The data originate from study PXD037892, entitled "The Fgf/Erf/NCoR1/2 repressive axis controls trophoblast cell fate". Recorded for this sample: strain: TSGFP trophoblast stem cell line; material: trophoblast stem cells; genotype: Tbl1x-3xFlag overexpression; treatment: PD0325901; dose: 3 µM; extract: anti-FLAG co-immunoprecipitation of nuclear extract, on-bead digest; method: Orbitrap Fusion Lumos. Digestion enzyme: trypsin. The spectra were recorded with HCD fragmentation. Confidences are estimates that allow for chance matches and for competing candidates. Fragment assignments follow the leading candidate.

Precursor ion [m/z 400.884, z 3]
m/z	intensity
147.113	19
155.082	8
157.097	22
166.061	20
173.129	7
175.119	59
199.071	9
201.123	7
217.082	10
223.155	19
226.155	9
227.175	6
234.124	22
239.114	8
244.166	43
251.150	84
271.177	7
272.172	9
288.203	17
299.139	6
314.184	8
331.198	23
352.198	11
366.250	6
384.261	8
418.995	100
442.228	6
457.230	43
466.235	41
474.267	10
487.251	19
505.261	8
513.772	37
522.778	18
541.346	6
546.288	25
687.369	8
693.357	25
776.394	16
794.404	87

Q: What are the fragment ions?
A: y1 at 147.113; b2 at 157.097; int. LH-CO at 223.155; y2-H2O at 226.155; int. HT at 239.114; y2 at 244.166; int. LH at 251.150; y3 at 331.198; int. LHT at 352.198; y4-NH3 at 442.228; y8-H2O++ at 457.230; y8++ at 466.235; y9-H2O++ at 513.772; y9++ at 522.778; y5 at 546.288; y6 at 693.357; y7-H2O at 776.394; y7 at 794.404

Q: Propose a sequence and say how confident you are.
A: GVLHTFSQSPK, firm

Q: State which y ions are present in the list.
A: y1, y2, y3, y5, y6, y7, y8 and y9.